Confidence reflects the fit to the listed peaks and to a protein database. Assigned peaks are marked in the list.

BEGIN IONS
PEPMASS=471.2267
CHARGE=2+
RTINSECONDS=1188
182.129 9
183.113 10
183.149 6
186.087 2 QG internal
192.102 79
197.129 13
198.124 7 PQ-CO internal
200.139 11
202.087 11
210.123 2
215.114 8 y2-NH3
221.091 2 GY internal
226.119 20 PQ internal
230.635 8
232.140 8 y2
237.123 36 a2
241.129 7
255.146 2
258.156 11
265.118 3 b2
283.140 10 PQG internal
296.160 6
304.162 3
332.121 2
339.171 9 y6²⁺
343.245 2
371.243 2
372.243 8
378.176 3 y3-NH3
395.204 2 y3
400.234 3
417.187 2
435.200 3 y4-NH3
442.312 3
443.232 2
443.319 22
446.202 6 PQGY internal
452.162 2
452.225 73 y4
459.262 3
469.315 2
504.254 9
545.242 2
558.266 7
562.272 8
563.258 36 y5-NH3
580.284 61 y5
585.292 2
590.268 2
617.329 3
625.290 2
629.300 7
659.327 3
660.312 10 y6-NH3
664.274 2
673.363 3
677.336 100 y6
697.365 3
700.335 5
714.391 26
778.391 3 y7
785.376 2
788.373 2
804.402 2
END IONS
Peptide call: YTPQGYGR
Probability correct: 0.99
Other contenders: n/a
PTMs: none
Calculated mass: 940.4403 Da
Matched intensity: 56%
Bond coverage: 6 of 7
Source protein: Transmembrane protein (LMXM_27_0650, E9AYW6)
Residues: 92-99
Protein's organism: Leishmania mexicana
Stretches of unproven order: G7-R8

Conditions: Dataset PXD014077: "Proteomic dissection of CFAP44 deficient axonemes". Organism of origin: Leishmania mexicana MHOM/GT/2001/U1103. Conditions of this sample: strain: MHOM/GT/2001/U1103 Cas9 T7; material: flagellar skeletons (axonemes) of promastigotes; genotype: parental (Cas9 T7); extract: detergent- and salt-insoluble flagellar skeleton fraction. Proteins were digested with trypsin. Spectra were recorded on Q Exactive using HCD fragmentation.